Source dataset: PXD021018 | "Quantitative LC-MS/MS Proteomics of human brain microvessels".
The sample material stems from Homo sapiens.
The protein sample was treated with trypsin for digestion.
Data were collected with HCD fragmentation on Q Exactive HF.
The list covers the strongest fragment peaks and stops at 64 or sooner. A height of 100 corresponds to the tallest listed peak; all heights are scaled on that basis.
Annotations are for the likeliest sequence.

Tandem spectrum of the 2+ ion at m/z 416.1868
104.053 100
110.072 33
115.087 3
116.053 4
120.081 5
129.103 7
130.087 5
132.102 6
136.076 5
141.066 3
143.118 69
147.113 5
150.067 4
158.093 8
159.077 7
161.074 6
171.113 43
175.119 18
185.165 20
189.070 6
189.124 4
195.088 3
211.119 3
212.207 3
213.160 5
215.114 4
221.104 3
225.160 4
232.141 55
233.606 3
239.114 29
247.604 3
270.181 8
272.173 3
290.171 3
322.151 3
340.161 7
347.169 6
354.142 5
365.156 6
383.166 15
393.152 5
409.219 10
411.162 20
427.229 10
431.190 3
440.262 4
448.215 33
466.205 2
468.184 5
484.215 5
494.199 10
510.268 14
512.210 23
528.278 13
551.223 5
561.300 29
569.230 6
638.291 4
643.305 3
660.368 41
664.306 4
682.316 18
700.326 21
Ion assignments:
y1 132.102
y2 189.124
y3 290.171
y4 427.229
y5 528.278
y6 643.305
y7 700.326
b2 189.070
y2-H2O 171.113
y4-H2O 409.219
y5-H2O 510.268
y7-H2O 682.316
a2 161.074
THT-H2O internal 322.151
THT internal 340.161
DTH internal 354.142
GDTH internal 411.162
imm M 104.053
imm H 110.072
Peptide call: MGDTHTGL 0.99
Formula: C33H54N10O13S | Mass error: -0.2 ppm | Matched intensity: 40% | Cleavages seen: 7 of 7 | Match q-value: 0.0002 | Species: Homo sapiens | Order not shown by the fragments: none